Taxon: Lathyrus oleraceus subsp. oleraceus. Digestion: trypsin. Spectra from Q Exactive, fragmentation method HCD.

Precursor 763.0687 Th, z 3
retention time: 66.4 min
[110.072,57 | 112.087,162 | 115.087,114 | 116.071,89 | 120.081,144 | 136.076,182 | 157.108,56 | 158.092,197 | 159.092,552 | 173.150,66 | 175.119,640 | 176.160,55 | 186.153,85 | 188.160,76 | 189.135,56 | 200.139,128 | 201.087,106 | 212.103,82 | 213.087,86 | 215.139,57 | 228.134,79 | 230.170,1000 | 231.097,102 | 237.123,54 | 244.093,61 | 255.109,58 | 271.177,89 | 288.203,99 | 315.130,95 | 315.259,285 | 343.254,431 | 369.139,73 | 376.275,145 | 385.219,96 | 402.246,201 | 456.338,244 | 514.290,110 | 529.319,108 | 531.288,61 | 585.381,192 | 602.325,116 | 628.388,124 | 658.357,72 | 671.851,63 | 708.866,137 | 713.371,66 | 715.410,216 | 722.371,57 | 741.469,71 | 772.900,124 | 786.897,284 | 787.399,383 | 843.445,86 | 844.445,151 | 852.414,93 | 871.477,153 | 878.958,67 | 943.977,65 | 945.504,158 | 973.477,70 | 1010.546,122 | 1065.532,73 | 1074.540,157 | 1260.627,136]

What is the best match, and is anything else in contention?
{"[+229.1629]-LLENGDRWETEIAENLR": "99%"}

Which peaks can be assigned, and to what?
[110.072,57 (n/a) | 112.087,162 (immonium R-NH3) | 115.087,114 (n/a) | 116.071,89 (n/a) | 120.081,144 (n/a) | 136.076,182 (n/a) | 157.108,56 (y1-H2O+) | 158.092,197 (y1-NH3+) | 159.092,552 (immonium W) | 173.150,66 (n/a) | 175.119,640 (y1+) | 176.160,55 (n/a) | 186.153,85 (n/a) | 188.160,76 (n/a) | 189.135,56 (n/a) | 200.139,128 (internal-NL-CO) | 201.087,106 (internal-AE) | 212.103,82 (n/a) | 213.087,86 (internal-ET-H2O) | 215.139,57 (n/a) | 228.134,79 (internal-NL) | 230.170,1000 (whole tag) | 231.097,102 (internal-ET) | 237.123,54 (n/a) | 244.093,61 (internal-EN) | 255.109,58 (n/a) | 271.177,89 (y2-NH3+) | 288.203,99 (y2+) | 315.130,95 (internal-AEN) | 315.259,285 (a1+) | 343.254,431 (b1+) | 369.139,73 (n/a) | 376.275,145 (n/a) | 385.219,96 (y3-NH3+) | 402.246,201 (y3+) | 456.338,244 (b2+) | 514.290,110 (b7++) | 529.319,108 (n/a) | 531.288,61 (y4+) | 585.381,192 (b3+) | 602.325,116 (y5+) | 628.388,124 (n/a) | 658.357,72 (n/a) | 671.851,63 (b9++) | 708.866,137 (y11++) | 713.371,66 (b10-H2O++) | 715.410,216 (y6+) | 722.371,57 (b10++) | 741.469,71 (n/a) | 772.900,124 (n/a) | 786.897,284 (b11++) | 787.399,383 (b11++ isotope) | 843.445,86 (b12++) | 844.445,151 (y7+) | 852.414,93 (n/a) | 871.477,153 (b6+) | 878.958,67 (b13++) | 943.977,65 (n/a) | 945.504,158 (y8+) | 973.477,70 (n/a) | 1010.546,122 (b7-NH3+) | 1065.532,73 (n/a) | 1074.540,157 (y9+) | 1260.627,136 (y10+)]

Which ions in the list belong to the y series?
y1, y2, y3, y4, y5, y6, y7, y8, y9, y10 and y11.